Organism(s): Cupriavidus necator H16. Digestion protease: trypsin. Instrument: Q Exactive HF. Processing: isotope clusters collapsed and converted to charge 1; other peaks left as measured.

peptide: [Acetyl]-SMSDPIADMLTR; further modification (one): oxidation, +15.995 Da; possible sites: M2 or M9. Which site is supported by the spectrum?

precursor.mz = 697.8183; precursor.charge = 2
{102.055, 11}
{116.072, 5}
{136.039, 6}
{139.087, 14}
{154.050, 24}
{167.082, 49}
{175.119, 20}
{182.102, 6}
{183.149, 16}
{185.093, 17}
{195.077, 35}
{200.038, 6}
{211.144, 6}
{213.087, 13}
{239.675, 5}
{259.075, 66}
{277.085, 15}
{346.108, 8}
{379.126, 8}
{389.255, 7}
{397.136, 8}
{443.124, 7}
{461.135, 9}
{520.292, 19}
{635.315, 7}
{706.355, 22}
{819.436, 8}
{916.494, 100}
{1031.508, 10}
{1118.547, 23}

M2 fits y(6) at 706.355, y(8) at 916.494 and y(10) at 1118.547; the alternative, M9, fails to. It sits on M2: [Acetyl]-SM[Oxidation]SDPIADMLTR.

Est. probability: 0.99
Annotated peaks: {"175.12": "y(1)", "389.26": "y(3)", "520.29": "y(4)", "635.32": "y(5)", "706.36": "y(6)", "819.44": "y(7)", "916.49": "y(8)", "1031.51": "y(9)", "1118.55": "y(10)", "277.09": "b(2)", "213.09": "b(2)-CH4SO", "259.08": "b(2)-H2O", "346.11": "b(3)-H2O", "461.14": "b(4)-H2O", "102.06": "a(1)", "183.15": "int PI-CO", "211.14": "int PI"}